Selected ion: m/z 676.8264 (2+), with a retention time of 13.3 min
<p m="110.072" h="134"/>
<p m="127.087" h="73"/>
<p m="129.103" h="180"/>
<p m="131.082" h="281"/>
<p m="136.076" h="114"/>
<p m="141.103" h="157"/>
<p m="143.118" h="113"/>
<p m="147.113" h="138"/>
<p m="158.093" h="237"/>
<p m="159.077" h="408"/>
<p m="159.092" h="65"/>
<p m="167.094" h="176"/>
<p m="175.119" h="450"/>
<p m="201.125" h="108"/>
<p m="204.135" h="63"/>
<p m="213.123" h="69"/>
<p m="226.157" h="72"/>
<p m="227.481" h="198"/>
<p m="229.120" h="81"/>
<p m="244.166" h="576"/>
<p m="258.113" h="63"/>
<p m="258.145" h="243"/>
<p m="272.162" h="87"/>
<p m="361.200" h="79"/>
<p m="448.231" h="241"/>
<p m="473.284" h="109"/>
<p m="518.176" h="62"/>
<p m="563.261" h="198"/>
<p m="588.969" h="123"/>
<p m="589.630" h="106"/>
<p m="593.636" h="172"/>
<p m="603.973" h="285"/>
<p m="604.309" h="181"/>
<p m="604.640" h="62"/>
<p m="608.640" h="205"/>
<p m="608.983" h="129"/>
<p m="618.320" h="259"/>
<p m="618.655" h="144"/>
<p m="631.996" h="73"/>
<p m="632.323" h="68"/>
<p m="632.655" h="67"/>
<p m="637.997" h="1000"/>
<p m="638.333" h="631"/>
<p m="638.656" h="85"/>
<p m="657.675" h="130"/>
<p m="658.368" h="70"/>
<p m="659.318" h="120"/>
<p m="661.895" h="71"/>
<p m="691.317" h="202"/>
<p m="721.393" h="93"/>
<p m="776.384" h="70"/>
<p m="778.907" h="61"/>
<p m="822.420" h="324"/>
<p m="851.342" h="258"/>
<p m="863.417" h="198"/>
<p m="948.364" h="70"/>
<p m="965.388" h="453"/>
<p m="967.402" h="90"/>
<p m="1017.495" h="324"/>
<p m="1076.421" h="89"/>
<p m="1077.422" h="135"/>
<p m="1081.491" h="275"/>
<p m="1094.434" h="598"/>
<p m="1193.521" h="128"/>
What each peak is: 175.119 -> y_1, 473.284 -> y_4, 776.384 -> y_7, 863.417 -> y_8, 1081.491 -> y_10, 159.077 -> b_1, 272.162 -> b_2, 158.093 -> y_1-NH3, 1017.495 -> y_10-CH4SO, 131.082 -> a_1, 244.166 -> a_2
Proposed sequence: [+57.0215]-TIAM[+15.9949]SSTDGLQR, 85%
Mass error: -1.4 ppm
Explained intensity: 25%
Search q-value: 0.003
Neutral mass: 1351.638 Da

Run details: The peptides come from proteins digested with trypsin. Which instrument and fragmentation? Q Exactive HF and HCD.